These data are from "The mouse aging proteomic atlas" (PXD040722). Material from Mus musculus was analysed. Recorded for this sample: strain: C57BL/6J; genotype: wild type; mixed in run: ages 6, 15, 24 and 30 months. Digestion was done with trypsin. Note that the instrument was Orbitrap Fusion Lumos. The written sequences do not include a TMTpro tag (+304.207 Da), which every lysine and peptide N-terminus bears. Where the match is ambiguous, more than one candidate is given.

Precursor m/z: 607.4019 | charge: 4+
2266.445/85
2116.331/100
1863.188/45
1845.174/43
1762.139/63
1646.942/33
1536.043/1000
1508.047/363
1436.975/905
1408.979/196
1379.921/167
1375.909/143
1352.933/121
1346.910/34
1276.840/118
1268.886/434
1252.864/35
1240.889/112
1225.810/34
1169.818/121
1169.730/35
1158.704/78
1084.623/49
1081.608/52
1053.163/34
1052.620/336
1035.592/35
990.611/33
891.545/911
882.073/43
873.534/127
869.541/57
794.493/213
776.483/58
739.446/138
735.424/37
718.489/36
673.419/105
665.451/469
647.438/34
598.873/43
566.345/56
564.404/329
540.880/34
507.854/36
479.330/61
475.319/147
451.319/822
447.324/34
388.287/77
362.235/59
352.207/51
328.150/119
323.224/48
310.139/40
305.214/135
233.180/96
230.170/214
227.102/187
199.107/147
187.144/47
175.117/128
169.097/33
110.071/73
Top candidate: KKVPAVPETLK
ID confidence: 99%
Modified residues: only the fixed ones
Chemical formula: C88[13C]28H200N18[15N]8O27
Precursor mass error: +0.3 ppm
Backbone bonds with an ion: 8 of 10
Protein match: Large ribosomal subunit protein uL30 (Rpl7, P14148)
Species: Mus musculus
Neutral mass: 2425.578 Da
Stretches of unproven order: K1-K2, P4-A5
Peak labels:
2266.445/85 (?)
2116.331/100 (?)
1863.188/45 (b9)
1845.174/43 (b9-H2O)
1762.139/63 (b8)
1646.942/33 (?)
1536.043/1000 (b6)
1508.047/363 (a6)
1436.975/905 (b5)
1408.979/196 (a5)
1379.921/167 (?)
1375.909/143 (?)
1352.933/121 (?)
1346.910/34 (?)
1276.840/118 (?)
1268.886/434 (b3)
1252.864/35 (?)
1240.889/112 (a3)
1225.810/34 (?)
1169.818/121 (b2)
1169.730/35 (?)
1158.704/78 (y8)
1084.623/49 (?)
1081.608/52 (?)
1053.163/34 (?)
1052.620/336 (?)
1035.592/35 (?)
990.611/33 (y6)
891.545/911 (y5)
882.073/43 (?)
873.534/127 (y5-H2O)
869.541/57 (?)
794.493/213 (y4)
776.483/58 (y4-H2O)
739.446/138 (?)
735.424/37 (?)
718.489/36 (?)
673.419/105 (?)
665.451/469 (y3)
647.438/34 (y3-H2O)
598.873/43 (?)
566.345/56 (?)
564.404/329 (y2)
540.880/34 (?)
507.854/36 (?)
479.330/61 (?)
475.319/147 (?)
451.319/822 (y1)
447.324/34 (?)
388.287/77 (?)
362.235/59 (?)
352.207/51 (?)
328.150/119 (int PET)
323.224/48 (?)
310.139/40 (int PET-H2O)
305.214/135 (intact tag)
233.180/96 (?)
230.170/214 (?)
227.102/187 (int PE)
199.107/147 (int PE-CO)
187.144/47 (?)
175.117/128 (?)
169.097/33 (int PA)
110.071/73 (?)